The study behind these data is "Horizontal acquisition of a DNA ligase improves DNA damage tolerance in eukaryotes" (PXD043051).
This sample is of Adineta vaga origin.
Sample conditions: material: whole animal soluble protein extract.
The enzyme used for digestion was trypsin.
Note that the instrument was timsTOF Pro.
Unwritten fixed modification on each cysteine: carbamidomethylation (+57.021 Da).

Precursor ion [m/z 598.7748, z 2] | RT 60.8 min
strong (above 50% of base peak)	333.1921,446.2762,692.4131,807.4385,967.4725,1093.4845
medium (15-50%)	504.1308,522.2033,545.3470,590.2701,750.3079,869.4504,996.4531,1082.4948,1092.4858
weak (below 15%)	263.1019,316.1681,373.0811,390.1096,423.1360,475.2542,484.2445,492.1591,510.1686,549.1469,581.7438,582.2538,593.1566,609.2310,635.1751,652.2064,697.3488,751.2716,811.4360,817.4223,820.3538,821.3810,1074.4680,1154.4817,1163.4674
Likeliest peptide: NDCDFVLWK
Assignment confidence: confident
PTMs: only the fixed ones
Elemental formula: C54H77N13O16S
Calculated mass: 1195.5332 Da
Precursor error: +1.5 ppm
Bond coverage: 7 of 8
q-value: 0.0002
Observed mass: 1195.535 Da
Residues whose order the peaks leave open: W8-K9
Assigned peaks:
807.4385 → y6
692.4131 → y5
446.2762 → y3
967.4725 → y7
333.1921 → y2
545.3470 → y4
522.2033 → CDFV internal
1082.4948 → y8
484.2445 → y7++
263.1019 → DF internal
423.1360 → CDF internal
652.2064 → b5
373.0811 → b3-NH3
390.1096 → b3
751.2716 → b6
635.1751 → b5-NH3
475.2542 → DFVL internal
316.1681 → y2-NH3